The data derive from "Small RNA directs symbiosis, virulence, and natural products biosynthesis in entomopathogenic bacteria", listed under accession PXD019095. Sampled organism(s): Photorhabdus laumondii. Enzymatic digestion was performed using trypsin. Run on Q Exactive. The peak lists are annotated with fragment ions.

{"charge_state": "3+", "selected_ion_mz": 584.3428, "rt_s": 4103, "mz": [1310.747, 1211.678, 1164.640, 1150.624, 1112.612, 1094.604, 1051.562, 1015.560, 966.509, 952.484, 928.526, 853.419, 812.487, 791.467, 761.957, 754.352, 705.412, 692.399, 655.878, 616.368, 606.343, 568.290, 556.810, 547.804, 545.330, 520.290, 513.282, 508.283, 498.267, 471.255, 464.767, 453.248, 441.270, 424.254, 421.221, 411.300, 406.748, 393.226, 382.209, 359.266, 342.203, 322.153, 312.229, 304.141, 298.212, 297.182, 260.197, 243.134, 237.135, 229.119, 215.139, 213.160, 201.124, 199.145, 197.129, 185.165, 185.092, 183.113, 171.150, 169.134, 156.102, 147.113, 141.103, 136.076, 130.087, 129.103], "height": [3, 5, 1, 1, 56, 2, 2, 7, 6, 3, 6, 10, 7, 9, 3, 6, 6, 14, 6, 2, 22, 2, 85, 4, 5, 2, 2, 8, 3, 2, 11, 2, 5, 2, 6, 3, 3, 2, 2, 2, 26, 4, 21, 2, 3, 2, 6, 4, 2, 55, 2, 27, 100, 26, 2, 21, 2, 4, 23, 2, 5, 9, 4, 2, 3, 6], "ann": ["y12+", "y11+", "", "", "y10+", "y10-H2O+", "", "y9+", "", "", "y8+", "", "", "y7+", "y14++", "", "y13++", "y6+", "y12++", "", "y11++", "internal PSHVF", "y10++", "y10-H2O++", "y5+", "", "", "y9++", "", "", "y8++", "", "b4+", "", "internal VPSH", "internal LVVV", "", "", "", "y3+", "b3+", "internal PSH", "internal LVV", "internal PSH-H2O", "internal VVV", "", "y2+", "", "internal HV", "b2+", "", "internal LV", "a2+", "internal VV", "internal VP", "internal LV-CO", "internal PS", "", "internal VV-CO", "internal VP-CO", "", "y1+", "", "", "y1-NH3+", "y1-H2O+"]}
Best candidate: DILVVVPSHVFGEVLK (prob. 0.99)
Modifications: none
Formula: C83H135N19O22
Precursor error: +2.1 ppm
Explained intensity: 88%
Bonds covered: 13 of 15
Protein's organism: Photorhabdus laumondii
Residues the ladder does not order: D1-I2, G12-E13